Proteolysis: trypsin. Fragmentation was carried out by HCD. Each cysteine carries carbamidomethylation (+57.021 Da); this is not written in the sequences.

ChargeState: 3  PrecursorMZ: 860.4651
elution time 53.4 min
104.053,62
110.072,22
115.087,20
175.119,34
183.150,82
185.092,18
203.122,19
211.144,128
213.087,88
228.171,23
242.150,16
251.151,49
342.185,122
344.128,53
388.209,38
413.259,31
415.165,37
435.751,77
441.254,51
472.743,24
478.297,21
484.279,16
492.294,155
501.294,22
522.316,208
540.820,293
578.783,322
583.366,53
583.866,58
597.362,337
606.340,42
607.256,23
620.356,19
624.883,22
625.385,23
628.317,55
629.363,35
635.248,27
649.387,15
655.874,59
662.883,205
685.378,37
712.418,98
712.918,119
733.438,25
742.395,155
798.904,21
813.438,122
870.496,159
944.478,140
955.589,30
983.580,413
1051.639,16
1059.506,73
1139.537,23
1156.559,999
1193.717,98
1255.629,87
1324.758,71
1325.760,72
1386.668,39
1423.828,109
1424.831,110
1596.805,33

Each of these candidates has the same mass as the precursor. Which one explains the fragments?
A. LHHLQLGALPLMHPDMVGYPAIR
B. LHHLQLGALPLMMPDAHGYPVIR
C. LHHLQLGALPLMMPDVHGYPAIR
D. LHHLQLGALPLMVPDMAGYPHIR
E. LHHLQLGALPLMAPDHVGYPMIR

Option D. Matches among the b and y ions: 19 for A, 19 for B, 20 for C, 29 for D and 19 for E.

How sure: 99%
Ion assignments:
ion	m/z
y1+ +R	175.12
y4+ +PHI	522.32
y5+ +Y	685.38
y6+ +G	742.40
y7+ +A	813.44
y8+ +M	944.48
y8++	472.74
y9+ +D	1059.51
y10+ +P	1156.56
y10++	578.78
y11+ +V	1255.63
y11++	628.32
y12+ +M	1386.67
y14+ +PL	1596.81
y14++	798.90
b2+ +LH	251.15
b3+ +H	388.21
b4+ +L	501.29
b8+	870.50
b8++	435.75
b9+ +L	983.58
b9++	492.29
b10++ +P	540.82
b11+ +L	1193.72
b11++	597.36
b12+ +M	1324.76
b12++	662.88
b13+ +V	1423.83
b13++	712.42
y10-NH3+	1139.54
a9+	955.59
internal LP-CO	183.15
internal PD-CO	185.09
internal LP	211.14
internal PD	213.09
internal LQ	242.15
internal PLM	342.19
internal PDM	344.13
internal PDMA	415.17
internal PLMV	441.25
internal PDMAGY	635.25
imm M	104.05
imm H	110.07
b13++ isotope	712.92
b12+ isotope	1325.76
b13+ isotope	1424.83